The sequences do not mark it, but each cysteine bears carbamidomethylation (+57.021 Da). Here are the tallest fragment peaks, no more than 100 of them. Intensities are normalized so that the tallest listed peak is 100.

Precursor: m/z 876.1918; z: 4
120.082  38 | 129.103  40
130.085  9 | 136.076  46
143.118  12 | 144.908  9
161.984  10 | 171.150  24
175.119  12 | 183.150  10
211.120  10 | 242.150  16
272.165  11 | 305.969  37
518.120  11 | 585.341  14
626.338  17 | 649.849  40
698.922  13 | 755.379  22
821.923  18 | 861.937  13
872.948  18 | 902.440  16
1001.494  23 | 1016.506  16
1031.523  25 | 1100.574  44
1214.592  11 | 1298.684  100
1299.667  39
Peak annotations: 1298.684: y12; 136.076: imm. Y; 1100.574: b10; 649.849: y12^2; 120.082: imm. F; 1031.523: y9; 171.150: a2; 1001.494: b9; 755.379: y7; 821.923: y15^2; 626.338: y6; 175.119: y1
Best hit: VVPERFDSAVLEEGMVTTNEPGIYIEGSHGIR
Assignment confidence: 0.90
Modifications: none; Calculated monoisotopic mass: 3500.7246 Da; Mass error: +3.9 ppm; Share of listed intensity explained: 57%; Backbone bonds with an ion: 8 of 31; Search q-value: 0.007; Protein's organism: Clostridioides difficile; Precursor neutral mass: 3500.738 Da

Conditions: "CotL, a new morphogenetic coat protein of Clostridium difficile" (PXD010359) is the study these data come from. The sample was taken from Clostridioides difficile 630. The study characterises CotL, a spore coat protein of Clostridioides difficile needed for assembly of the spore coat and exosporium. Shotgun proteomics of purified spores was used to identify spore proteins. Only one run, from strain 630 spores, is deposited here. Conditions of this sample: strain: 630; material: spores; extract: total spore proteins, urea 8 M. Enzymatic digestion was performed using trypsin. MS instrument: Q Exactive HF | fragmentation: HCD.